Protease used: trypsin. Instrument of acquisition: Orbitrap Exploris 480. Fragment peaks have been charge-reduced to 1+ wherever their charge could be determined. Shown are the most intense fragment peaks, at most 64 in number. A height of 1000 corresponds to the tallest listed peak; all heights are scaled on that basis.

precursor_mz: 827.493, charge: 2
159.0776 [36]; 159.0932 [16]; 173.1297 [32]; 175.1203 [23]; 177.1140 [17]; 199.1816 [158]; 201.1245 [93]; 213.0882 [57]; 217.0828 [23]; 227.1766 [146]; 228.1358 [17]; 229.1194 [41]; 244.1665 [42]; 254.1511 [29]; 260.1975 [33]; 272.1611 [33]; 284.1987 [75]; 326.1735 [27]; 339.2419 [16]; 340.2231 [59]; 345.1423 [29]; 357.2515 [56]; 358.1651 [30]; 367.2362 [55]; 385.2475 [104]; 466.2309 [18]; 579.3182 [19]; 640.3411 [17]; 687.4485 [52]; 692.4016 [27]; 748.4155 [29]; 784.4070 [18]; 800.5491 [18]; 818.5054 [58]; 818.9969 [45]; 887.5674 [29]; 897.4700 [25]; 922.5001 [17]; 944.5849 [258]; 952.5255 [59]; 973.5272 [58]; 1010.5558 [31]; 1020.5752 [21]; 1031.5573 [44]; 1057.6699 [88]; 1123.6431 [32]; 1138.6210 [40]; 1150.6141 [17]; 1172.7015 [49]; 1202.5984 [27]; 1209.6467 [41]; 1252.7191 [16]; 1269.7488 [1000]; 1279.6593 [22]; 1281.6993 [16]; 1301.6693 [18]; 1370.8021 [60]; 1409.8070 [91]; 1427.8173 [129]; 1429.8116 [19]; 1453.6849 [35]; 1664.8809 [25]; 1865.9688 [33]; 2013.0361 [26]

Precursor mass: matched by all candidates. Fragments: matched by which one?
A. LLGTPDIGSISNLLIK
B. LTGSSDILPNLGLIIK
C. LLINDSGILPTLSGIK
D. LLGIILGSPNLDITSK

A; LLGTPDIGSISNLLIK. Counting the matched b and y ions gives 13 for A, 3 for B, 3 for C and 5 for D.

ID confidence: very high, 99%
Peak identities: {"260.1975": "y2", "687.4485": "y6", "887.5674": "y8", "944.5849": "y9", "1057.6699": "y10", "1172.7015": "y11", "1269.7488": "y12", "1370.8021": "y13", "1427.8173": "y14", "227.1766": "b2", "284.1987": "b3", "385.2475": "b4", "1281.6993": "b13", "1252.7191": "y12-NH3", "1409.8070": "y14-H2O", "367.2362": "b4-H2O", "579.3182": "b6-H2O", "692.4016": "b7-H2O", "1150.6141": "b12-H2O", "199.1816": "a2", "357.2515": "a4", "818.5054": "parent-H2O++", "818.9969": "parent-NH3++", "159.0776": "GT internal", "173.1297": "SI-CO internal", "201.1245": "SI internal", "213.0882": "PD internal", "228.1358": "NL internal", "229.1194": "DI internal", "254.1511": "LGT-H2O internal", "272.1611": "LGT internal", "326.1735": "PDI internal"}